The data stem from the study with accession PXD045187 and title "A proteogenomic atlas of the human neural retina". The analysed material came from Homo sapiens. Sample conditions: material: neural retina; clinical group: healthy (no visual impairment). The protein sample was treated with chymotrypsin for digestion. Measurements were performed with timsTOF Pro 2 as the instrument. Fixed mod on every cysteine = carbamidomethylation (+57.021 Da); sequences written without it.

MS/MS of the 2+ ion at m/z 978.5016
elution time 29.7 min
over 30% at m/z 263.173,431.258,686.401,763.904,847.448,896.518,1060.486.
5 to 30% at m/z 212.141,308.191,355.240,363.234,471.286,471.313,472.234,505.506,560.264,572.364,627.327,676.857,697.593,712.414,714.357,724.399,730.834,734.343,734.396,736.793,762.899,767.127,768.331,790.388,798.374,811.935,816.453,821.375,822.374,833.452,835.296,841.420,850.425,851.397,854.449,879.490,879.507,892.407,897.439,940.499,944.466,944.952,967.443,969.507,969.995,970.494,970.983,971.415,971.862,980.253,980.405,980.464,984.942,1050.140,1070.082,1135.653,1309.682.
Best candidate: TQKITNPLPAASSTDPAPF
Probability correct: 99%
Next best: none close
Mods: none
Chemical formula: C87H138N22O29
Mass error: -5.8 ppm
Matched intensity: 36%
Backbone bonds with an ion: 10 of 18
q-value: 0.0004
From protein: Isoform 10 of Sorbin and SH3 domain-containing protein 2 (SORBS2, O94875-10)
Location: 24-42
Neutral mass: 1954.989 Da
Residues whose order the peaks leave open: T1-I4, P7-L8, P9-A10, T14-P16, P18-F19
Peak annotations: 847.448 b17^2; 896.518 b8; 1060.486 y11; 686.401 b6; 970.494 parent-17^2+i; 811.935 b16^2; 969.995 parent-17^2; 734.343 y7; 821.375 y8; 1135.653 b11; 471.286 b4; 892.407 y9; 572.364 b5; 970.983 parent-17^2+2i; 969.507 parent-18^2; 879.490 b8-17; 1309.682 b13